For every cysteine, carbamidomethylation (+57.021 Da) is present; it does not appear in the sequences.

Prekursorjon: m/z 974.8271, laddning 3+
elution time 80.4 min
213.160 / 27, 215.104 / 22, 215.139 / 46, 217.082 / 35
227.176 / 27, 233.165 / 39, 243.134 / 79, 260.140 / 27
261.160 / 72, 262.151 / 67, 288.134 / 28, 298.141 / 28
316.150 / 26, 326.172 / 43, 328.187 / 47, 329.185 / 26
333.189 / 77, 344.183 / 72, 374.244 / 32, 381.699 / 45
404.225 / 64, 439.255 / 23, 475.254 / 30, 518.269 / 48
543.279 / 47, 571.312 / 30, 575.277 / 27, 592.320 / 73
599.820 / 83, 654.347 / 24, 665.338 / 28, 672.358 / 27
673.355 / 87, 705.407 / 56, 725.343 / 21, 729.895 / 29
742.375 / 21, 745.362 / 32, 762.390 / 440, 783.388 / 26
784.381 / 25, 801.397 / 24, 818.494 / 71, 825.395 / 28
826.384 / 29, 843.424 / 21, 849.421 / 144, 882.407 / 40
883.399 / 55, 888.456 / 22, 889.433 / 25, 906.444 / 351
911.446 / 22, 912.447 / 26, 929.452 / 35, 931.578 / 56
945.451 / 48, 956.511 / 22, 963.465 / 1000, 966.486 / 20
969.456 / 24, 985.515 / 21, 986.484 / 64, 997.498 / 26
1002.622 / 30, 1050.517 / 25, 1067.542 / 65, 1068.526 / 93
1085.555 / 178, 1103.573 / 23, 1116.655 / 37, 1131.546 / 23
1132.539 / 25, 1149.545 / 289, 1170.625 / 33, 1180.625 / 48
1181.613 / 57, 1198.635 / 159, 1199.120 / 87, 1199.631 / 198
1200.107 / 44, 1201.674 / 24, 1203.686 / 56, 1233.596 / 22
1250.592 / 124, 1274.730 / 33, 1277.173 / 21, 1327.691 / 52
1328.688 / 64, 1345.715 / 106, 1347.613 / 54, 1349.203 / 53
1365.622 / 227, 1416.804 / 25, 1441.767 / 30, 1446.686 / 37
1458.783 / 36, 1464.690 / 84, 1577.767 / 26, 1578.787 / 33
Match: LETLNTEQGVLFLVDTWGGSPFNAASR [0.99]
Modifications: none | Formula: C131H200N34O42 | Theoretical neutral mass: 2921.4559 Da | Share of listed intensity explained: 80% | Bond coverage: 24 of 26 | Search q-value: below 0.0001 | Protein match: PTS system mannose-specific EIIAB component (manX, A0A6L9JS20) | Residues: 53-79
Annotation: 262.151 -> y2+, 333.189 -> y3+, 404.225 -> y4+, 518.269 -> y5+, 665.338 -> y6+, 762.390 -> y7+, 381.699 -> y7++, 849.421 -> y8+, 906.444 -> y9+, 963.465 -> y10+, 1149.545 -> y11+, 575.277 -> y11++, 1250.592 -> y12+, 1365.622 -> y13+, 1464.690 -> y14+, 1577.767 -> y15+, 1233.596 -> y23++, 243.134 -> b2+, 344.183 -> b3+, 571.312 -> b5+, 672.358 -> b6+, 801.397 -> b7+, 929.452 -> b8+, 986.484 -> b9+, 1085.555 -> b10+, 1198.635 -> b11+, 1345.715 -> b12+, 1458.783 -> b13+, 745.362 -> y7-NH3+, 945.451 -> y10-H2O+, 1131.546 -> y11-H2O+, 1347.613 -> y13-H2O+, 1446.686 -> y14-H2O+, 326.172 -> b3-H2O+, 439.255 -> b4-H2O+, 654.347 -> b6-H2O+, 783.388 -> b7-H2O+, 784.381 -> b7-NH3+, 911.446 -> b8-H2O+, 969.456 -> b9-NH3+, 1067.542 -> b10-H2O+, 1068.526 -> b10-NH3+, 1180.625 -> b11-H2O+, 1181.613 -> b11-NH3+, 1327.691 -> b12-H2O+, 1328.688 -> b12-NH3+, 1441.767 -> b13-NH3+, 215.139 -> a2+, 1170.625 -> a11+, 213.160 -> internal VL, 215.104 -> internal VD, 217.082 -> internal DT, 233.165 -> internal LF-CO, 260.140 -> internal TW-CO, 261.160 -> internal LF, 288.134 -> internal TW, 298.141 -> internal VDT-H2O, 316.150 -> internal VDT, 328.187 -> internal LVD, 329.185 -> internal TLN, 374.244 -> internal LFL, 475.254 -> internal FLVD, 1132.539 -> y11-H2O+ isotope, 1199.631 -> b11+ isotope, 1578.787 -> y15+ isotope

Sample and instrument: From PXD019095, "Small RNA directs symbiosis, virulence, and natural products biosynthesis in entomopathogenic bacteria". The sample under study is from Photorhabdus laumondii. Peptides were produced with trypsin as the protease. Data acquired on Q Exactive.